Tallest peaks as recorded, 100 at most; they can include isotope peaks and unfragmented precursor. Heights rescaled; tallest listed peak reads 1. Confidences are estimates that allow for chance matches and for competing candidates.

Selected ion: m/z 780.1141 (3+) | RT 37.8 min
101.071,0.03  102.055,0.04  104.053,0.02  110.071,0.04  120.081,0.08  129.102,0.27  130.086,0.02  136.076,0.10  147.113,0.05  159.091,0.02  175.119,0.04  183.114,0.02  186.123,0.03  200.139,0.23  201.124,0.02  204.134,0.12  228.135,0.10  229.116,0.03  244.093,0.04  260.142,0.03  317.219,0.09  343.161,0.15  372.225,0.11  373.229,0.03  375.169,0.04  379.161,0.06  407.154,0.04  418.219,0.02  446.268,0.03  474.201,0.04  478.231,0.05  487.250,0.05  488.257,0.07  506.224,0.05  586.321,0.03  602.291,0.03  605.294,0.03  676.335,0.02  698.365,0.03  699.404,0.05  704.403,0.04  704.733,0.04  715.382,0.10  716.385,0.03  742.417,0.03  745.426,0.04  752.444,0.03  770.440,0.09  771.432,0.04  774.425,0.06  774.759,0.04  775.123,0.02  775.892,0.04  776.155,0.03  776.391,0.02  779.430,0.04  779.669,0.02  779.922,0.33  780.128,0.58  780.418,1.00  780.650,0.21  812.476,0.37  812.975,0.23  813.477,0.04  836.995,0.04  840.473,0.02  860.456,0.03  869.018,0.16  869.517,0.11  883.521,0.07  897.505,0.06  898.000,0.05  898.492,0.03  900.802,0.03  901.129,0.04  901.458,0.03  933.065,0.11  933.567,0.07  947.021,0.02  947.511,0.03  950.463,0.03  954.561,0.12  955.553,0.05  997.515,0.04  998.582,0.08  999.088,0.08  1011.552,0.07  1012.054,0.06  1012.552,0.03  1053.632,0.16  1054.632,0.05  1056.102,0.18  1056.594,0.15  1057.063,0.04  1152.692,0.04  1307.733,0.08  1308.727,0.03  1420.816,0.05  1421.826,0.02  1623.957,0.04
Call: NIDMKIPLVVRLEGTNVEIGK (prob. 99%)
Calculated monoisotopic mass: 2337.3090 Da; Error: +4.9 ppm; Bonds covered: 11 of 20; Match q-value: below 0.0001; Protein match: Succinate--CoA ligase [ADP-forming] subunit beta (sucC, B2UMH5); Neutral mass: 2337.320 Da
Annotation: immonium E = 102.055, immonium M = 104.053, y1-H2O = 129.102, y1-NH3 = 130.086, y1 = 147.113, y2-H2O = 186.123, a2 = 200.139, internal-ID-CO = 201.124, y2 = 204.134, b2 = 228.135, internal-ID = 229.116, internal-MK = 260.142, y3 = 317.219, b3 = 343.161, internal-MKI = 373.229, internal-DMK = 375.169, y4 = 446.268, b4 = 474.201, internal-IDMK = 488.257, b5 = 602.291, b6-NH3 = 698.365, y19+++ = 704.403, y19+++ isotope = 704.733, b6 = 715.382, b6 isotope = 716.385, y7-H2O = 742.417, b13-H2O++ = 752.444, precursor-NH3+++ = 774.425, precursor-NH3+++ isotope = 774.759, y15++ = 812.476, y15++ isotope = 812.975, y15++ 2nd isotope = 813.477, b15++ = 840.473, y16++ = 869.018, y16++ isotope = 869.517, b16++ = 897.505, b16++ isotope = 898.000, y17++ = 933.065, y17++ isotope = 933.567, b17++ = 947.021, y18++ = 998.582, y18++ isotope = 999.088, b18++ = 1011.552, b18++ isotope = 1012.054, b18++ 2nd isotope = 1012.552, y19++ = 1056.102, y15 = 1623.957

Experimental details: Organism: Akkermansia muciniphila ATCC BAA-835. Conditions of this sample: strain: MucT (ATCC BAA-835); material: cells; medium: basal medium; treatment: vehicle control; time: 12 h. The proteins underwent trypsin digestion. For these measurements the instrument was Orbitrap Exploris 480 and fragmentation was done by HCD.